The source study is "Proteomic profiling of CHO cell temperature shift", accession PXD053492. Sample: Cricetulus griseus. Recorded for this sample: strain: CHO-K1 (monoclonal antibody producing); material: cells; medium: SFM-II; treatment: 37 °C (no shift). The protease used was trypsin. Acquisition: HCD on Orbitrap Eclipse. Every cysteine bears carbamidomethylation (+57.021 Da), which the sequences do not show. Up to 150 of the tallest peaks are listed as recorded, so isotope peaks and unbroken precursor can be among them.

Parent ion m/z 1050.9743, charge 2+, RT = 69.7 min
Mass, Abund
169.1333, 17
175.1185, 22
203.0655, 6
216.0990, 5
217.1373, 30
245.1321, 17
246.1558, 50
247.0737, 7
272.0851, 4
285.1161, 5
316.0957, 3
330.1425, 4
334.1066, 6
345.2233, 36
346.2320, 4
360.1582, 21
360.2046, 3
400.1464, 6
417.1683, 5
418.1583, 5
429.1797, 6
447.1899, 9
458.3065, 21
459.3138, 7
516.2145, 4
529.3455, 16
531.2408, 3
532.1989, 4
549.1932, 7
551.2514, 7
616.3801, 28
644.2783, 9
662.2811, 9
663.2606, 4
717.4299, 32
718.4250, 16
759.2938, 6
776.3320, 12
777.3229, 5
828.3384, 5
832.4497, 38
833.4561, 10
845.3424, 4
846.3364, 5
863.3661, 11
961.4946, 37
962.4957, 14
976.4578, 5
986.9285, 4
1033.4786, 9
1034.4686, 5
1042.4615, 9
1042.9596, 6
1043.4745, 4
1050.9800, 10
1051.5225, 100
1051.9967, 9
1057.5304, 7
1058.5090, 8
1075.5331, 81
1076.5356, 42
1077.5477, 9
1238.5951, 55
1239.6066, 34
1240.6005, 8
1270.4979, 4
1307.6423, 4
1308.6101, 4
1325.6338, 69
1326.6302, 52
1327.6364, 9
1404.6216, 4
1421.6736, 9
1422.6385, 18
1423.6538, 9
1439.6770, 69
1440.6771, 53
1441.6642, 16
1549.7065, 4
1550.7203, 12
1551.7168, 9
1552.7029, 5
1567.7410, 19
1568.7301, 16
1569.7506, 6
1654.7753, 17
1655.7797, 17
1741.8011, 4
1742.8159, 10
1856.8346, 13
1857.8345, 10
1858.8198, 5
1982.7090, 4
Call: IMDSSQNSYNEDTSALVAR
Conf.: 0.99
Also possible: -
Monoisotopic mass: 2099.9430 Da; Backbone bonds with an ion: 17 of 18; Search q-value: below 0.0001; Measured neutral mass: 2099.934 Da; Order taken from the database: I1-M2
Labelled peaks: 1075.53 is y10 | 1325.63 is y12 | 1439.68 is y13 | 1238.60 is y11 | 1440.68 is y13 13C | 1326.63 is y12 13C | 246.16 is y2 | 1076.54 is y10 13C | 832.45 is y8 | 961.49 is y9 | 345.22 is y3 | 1239.61 is y11 13C | 717.43 is y7 | 217.14 is a2 | 616.38 is y6 | 175.12 is y1 | 360.16 is b3 | 458.31 is y4 | 1567.74 is y14 | 1422.64 is y13-NH3 | 245.13 is b2 | 1654.78 is y15 | 1655.78 is y15 13C | 529.35 is y5 | 962.50 is y9 13C | 1856.83 is y17 | 776.33 is b7 | 1550.72 is y14-NH3 | 863.37 is b8 | 1857.83 is y17 13C | 833.46 is y8 13C | 1050.98 is precursor 2+ | 1423.65 is y13-NH3 13C | 644.28 is b6-H2O | 1421.67 is y13-H2O | 1042.46 is precursor-NH3 2+ | 447.19 is b4 | 1327.64 is y12 13C2 | 1551.72 is y14-NH3 13C | 1077.55 is y10 13C2 | 662.28 is b6 | 1240.60 is y11 13C2 | 1058.51 is y10-NH3 | 247.07 is internal MD | 459.31 is y4 13C | 1057.53 is y10-H2O | 759.29 is b7-NH3 | 429.18 is b4-H2O | 1042.96 is precursor-NH3 2+ 13C | 334.11 is internal MDS | 203.07 is internal DS | 216.10 is internal SQ | 418.16 is internal DSSQ | 846.34 is b8-NH3 | 1741.80 is y16 | 1308.61 is y12-NH3 | 1549.71 is y14-H2O | 845.34 is b8-H2O | 516.21 is b5-H2O | 330.14 is internal SQN | 1307.64 is y12-H2O | 316.10 is internal MDS-H2O